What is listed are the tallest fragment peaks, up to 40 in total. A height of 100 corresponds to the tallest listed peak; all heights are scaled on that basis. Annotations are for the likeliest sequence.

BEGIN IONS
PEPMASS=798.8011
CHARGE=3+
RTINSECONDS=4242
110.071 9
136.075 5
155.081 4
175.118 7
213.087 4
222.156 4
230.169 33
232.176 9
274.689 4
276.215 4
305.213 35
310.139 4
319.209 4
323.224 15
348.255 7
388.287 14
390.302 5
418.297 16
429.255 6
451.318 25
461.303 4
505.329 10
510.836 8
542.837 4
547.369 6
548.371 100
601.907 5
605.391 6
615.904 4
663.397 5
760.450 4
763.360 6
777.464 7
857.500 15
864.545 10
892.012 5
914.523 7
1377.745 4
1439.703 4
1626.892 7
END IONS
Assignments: y1 (451.32); y2 (548.37); y2²⁺ (274.69); y3 (663.40); y4 (760.45); y5 (857.50); y5²⁺ (429.26); y6 (914.52); b1 (418.30); b2 (505.33); b4²⁺ (542.84); a1 (390.30); parent-CH4SO³⁺ (777.46); internal-GP (155.08); internal-PD (213.09); internal-PPD (310.14); whole tag (305.21)
Sequences that fit: {"[TMTpro]-LSM[Oxidation]K[TMTpro]PLGEGPPDPK[TMTpro]": 0.95}
PTMs: a TMTpro tag on the N-terminus, oxidation on M3, a TMTpro tag on K4 and a TMTpro tag on K14
Calculated mass: 2393.3810 Da
Error: +0.2 ppm
Intensity explained: 59%
Bonds covered: 9 of 13
Species: Mus musculus
Neutral mass: 2393.381 Da
Stretches of unproven order: M3-K4, P5-E8

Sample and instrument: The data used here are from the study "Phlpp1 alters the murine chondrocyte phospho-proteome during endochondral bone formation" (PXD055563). Species: Mus musculus. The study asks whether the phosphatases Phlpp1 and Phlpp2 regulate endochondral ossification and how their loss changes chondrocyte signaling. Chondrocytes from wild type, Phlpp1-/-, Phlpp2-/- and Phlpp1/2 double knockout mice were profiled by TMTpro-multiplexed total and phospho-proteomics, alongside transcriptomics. Sample conditions: material: chondrocytes; extract: total protein (unenriched); fraction: 12. Enzymatic digestion was performed using trypsin. Acquisition was done on Orbitrap Fusion Lumos.